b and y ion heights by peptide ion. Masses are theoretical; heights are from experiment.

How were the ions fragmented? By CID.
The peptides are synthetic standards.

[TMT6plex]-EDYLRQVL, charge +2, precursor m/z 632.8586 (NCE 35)
231.170 2 y2+
359.213 12 b1+
453.748 2 b5++
453.756 50 y7++
474.240 100 b2+
515.330 6 y4+
517.777 37 b6++
567.311 37 b7++
628.414 1 y5+
637.303 19 b3+
750.387 27 b4+
791.477 95 y6+
906.488 24 b5+
1034.547 1 b6+

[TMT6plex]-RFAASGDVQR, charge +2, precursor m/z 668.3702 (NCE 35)
303.178 4 y2+
386.271 9 b1+
402.246 77 y3+
467.751 28 b7++
517.273 5 y4+
533.340 3 b2+
574.294 2 y5+
581.314 14 b9++
604.377 5 b3+
661.326 3 y6+
675.414 1 b4+
732.363 3 y7+
762.446 2 b5+
803.401 6 y8+
819.467 3 b6+
934.494 100 b7+
950.469 23 y9+
1033.563 4 b8+
1161.621 17 b9+

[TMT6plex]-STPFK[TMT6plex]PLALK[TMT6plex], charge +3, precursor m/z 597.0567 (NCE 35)
317.202 7 b1+
376.276 13 y1+
385.771 2 y5++
418.250 13 b2+
489.360 17 y2+
510.318 100 b5++
515.303 1 b3+
558.845 5 b6++
560.397 17 y3+
564.399 11 y6++
615.387 19 b7++
637.934 4 y7++
650.905 25 b8++
662.371 5 b4+
673.481 5 y4+
686.460 48 y8++
707.447 16 b9++
736.984 19 y9++
770.534 58 y5+
1019.629 3 b5+

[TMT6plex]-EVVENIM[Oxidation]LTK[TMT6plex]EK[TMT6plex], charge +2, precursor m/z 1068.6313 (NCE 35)
686.392 50 b4+
862.576 100 y3+
913.519 100 b6+
963.624 100 y4+
1760.987 50 b11+

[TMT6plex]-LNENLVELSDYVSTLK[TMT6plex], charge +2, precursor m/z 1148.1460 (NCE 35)
343.254 4 b1+
376.276 23 y1+
457.297 12 b2+
489.360 16 y2+
586.340 27 b3+
590.407 17 y3+
677.440 49 y4+
700.383 51 b4+
776.508 18 y5+
813.467 67 b5+
912.535 72 b6+
939.571 100 y6+
1041.578 86 b7+
1054.598 22 y7+
1154.662 38 b8+
1241.694 15 b9+
1254.714 54 y9+
1356.721 83 b10+
1383.757 61 y10+
1482.825 38 y11+
1519.784 20 b11+
1595.909 12 y12+
1618.853 27 b12+
1705.885 6 b13+
1709.952 16 y13+
1806.932 3 b14+
1838.995 4 y14+
1920.016 6 b15+
1953.038 10 y15+

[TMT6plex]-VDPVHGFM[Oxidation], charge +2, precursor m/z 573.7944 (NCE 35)
166.053 6 y1+
313.122 10 y2+
329.239 18 b1+
352.165 1 y6++
370.143 17 y3+
389.226 24 b5++
417.737 71 b6++
444.266 100 b2+
491.271 59 b7++
507.202 42 y4+
541.318 92 b3+
606.270 2 y5+
640.387 54 b4+
703.323 55 y6+
777.446 60 b5+
818.350 41 y7+
834.467 11 b6+
981.536 4 b7+

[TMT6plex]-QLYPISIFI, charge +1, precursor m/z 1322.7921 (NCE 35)
471.313 9 b2+
634.376 54 b3+
689.423 5 y6+
731.429 7 b4+
844.513 27 b5+
852.487 3 y7+
931.545 27 b6+
965.571 14 y8+
1044.629 29 b7+
1191.698 100 b8+

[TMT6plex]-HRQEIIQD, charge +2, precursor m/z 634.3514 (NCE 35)
262.103 3 y2+
367.229 3 b1+
375.187 2 y3+
390.719 20 b4++
447.261 26 b5++
503.803 18 b6++
523.330 4 b2+
567.833 100 b7++
617.314 30 y5+
651.389 2 b3+
780.431 5 b4+
893.515 7 b5+
901.474 4 y7+
1006.600 11 b6+

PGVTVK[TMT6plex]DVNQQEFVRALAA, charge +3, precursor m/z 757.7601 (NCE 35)
254.150 11 b3+
345.213 3 y4+
355.198 11 b4+
406.266 33 b6++
454.266 25 b5+
463.779 100 b7++
501.314 44 y5+
502.780 14 y9++
513.313 44 b8++
566.809 3 y10++
570.335 31 b9++
600.383 28 y6+
623.831 8 y11++
634.364 53 b10++
673.365 39 y12++
698.393 61 b11++
730.878 17 y13++
747.451 39 y7+
762.915 22 b12++
811.524 22 b6+
836.449 31 b13++
876.494 72 y8+
885.983 28 b14++
909.507 50 y14++
926.551 25 b7+
959.041 39 y15++
964.034 33 b15++
999.552 44 b16++
1004.552 58 y9+
1009.565 100 y16++
1025.619 33 b8+
1056.094 69 b17++
1059.099 61 y17++
1087.610 31 y18++
1091.613 8 b18++
1132.611 31 y10+
1139.662 11 b9+
1246.654 81 y11+
1267.721 6 b10+
1345.722 28 y12+
1460.749 8 y13+

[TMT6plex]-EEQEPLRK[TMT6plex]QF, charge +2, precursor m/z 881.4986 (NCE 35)
359.213 14 b1+
460.798 2 y5++
488.255 24 b2+
509.324 18 y6++
556.301 2 b7++
573.845 3 y7++
616.314 24 b3+
637.875 50 y8++
651.403 25 y3+
702.396 75 y9++
734.930 41 b8++
745.357 87 b4+
798.959 99 b9++
842.409 17 b5+
920.588 2 y5+
955.493 9 b6+
1017.641 100 y6+
1111.594 17 b7+
1146.683 11 y7+
1274.742 23 y8+
1403.784 14 y9+

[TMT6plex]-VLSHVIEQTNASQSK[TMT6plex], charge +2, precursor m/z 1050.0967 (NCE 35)
329.239 16 b1+
376.276 20 y1+
442.323 23 b2+
463.308 25 y2+
504.308 2 b7++
529.355 29 b3+
591.366 14 y3+
666.414 72 b4+
667.859 15 y10++
675.883 3 b10++
678.398 33 y4+
749.435 24 y5+
765.482 86 b5+
785.923 1 y12++
829.439 8 y13++
862.462 4 b14++
863.478 32 y6+
878.566 49 b6+
885.981 13 y14++
964.526 57 y7+
1007.609 55 b7+
1092.585 47 y8+
1135.667 27 b8+
1221.627 71 y9+
1236.715 10 b9+
1334.711 100 y10+
1350.758 14 b10+
1421.795 18 b11+
1433.780 39 y11+
1508.827 5 b12+
1570.839 23 y12+
1636.886 7 b13+
1657.871 18 y13+
1723.918 7 b14+
1770.955 13 y14+

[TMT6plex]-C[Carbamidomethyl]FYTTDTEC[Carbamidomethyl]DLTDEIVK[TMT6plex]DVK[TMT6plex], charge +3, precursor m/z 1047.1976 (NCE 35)
376.276 34 y1+
390.201 8 b1+
474.318 11 y4++
475.344 55 y2+
580.394 21 y6++
590.371 18 y3+
644.916 66 y7++
700.333 18 b3+
702.429 16 y8++
752.953 8 y9++
801.380 18 b4+
809.495 71 y10++
867.008 13 y11++
902.428 16 b5+
947.024 26 y12++
947.629 66 y4+
1011.545 42 y13++
1017.455 87 b6+
1062.069 50 y14++
1118.503 11 b7+
1119.582 29 y15++
1159.781 13 y6+
1170.106 18 y16++
1220.630 18 y17++
1247.545 21 b8+
1275.611 32 b17++
1288.824 16 y7+
1302.162 5 y18++
1333.124 100 b18++
1375.696 11 y19++
1382.659 47 b19++
1403.851 8 y8+
1407.576 13 b9+
1504.899 24 y9+
1522.603 34 b10+
1635.687 8 b11+
1733.010 5 y11+
1736.734 3 b12+
1851.761 26 b13+
1893.040 3 y12+